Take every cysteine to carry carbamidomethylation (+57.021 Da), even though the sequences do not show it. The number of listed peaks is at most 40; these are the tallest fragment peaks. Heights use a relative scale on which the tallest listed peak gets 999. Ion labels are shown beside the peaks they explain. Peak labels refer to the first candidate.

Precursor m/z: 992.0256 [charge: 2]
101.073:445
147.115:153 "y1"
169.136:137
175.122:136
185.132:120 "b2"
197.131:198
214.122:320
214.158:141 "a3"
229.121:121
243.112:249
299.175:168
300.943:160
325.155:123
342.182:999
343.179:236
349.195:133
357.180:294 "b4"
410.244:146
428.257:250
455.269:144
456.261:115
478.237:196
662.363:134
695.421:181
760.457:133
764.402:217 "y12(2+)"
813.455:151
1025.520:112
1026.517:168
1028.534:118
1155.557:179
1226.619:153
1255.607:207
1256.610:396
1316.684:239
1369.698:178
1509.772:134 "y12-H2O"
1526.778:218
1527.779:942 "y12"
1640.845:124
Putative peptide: LAGDVPTWNLFGWHIEK
Posterior probability: 90%
Modifications: none
Formula: C95H135N23O24
Theoretical neutral mass: 1982.0050 Da
Matched intensity: 22%
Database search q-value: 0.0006
Protein match: PTS trehalose transporter subunit IIBC (CNY62_07265, A0A1D2LGH0)
Location: 213-229
Organism: Brochothrix thermosphacta
Neutral mass: 1982.037 Da
Order not shown by the fragments: L1-A2, G3-D4, P6-E16
Probable second peptide in the scan: VNQIGTLTETFDAIEMAK/2 at m/z 991.02, with 214.122 is b2, 342.182 is b3, 349.195 is y3, 455.269 is b4, 478.237 is y4, 662.363 is y6, 1255.607 is y11

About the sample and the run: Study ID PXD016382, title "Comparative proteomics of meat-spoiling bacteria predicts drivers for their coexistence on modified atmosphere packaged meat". Sample details: material: bacterial cells; medium: meat simulation medium; time: exponential growth phase. The protein sample was treated with trypsin for digestion. Which instrument and fragmentation? Q Exactive HF-X and HCD.